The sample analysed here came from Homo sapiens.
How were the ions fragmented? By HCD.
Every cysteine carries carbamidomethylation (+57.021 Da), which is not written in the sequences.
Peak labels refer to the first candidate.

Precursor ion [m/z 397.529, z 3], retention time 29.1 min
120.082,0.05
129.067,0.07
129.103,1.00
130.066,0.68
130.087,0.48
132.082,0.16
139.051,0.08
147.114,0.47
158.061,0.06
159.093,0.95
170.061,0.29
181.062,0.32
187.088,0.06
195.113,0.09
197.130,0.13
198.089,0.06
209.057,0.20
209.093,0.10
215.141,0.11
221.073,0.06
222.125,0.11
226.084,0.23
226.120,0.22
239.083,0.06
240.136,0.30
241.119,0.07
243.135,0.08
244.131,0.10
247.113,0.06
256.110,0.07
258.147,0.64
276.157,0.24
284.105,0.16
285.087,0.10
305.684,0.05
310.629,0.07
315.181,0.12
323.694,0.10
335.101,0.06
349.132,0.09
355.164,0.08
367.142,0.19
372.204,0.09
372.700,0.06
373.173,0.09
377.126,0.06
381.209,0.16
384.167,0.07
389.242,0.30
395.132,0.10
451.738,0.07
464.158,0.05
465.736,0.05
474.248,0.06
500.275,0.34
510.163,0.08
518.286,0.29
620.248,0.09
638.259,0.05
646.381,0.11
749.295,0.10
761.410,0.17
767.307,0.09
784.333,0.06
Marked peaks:
ion	m/z
y1 +K	147.114
y2 +E	276.157
y3 +I	389.242
y4 +E	518.286
y5 +K	646.381
y5 2+	323.694
y6 +D	761.410
y6 2+	381.209
y7 2+ +W	474.248
y1-H2O	129.103
y1-NH3	130.087
y2-H2O	258.147
y4-H2O	500.275
y5-NH3 2+	315.181
y6-H2O 2+	372.204
y7-NH3 2+	465.736
b2-H2O	226.084
b6-H2O	784.333
internal EI-CO	215.141
internal EI	243.135
internal DK	244.131
internal DKE-H2O	355.164
internal DKE	373.173
W immonium	159.093
Candidates:
* ENWDKEIEK | 0.99
Formula: C52H79N13O19 | Protein's organism: Homo sapiens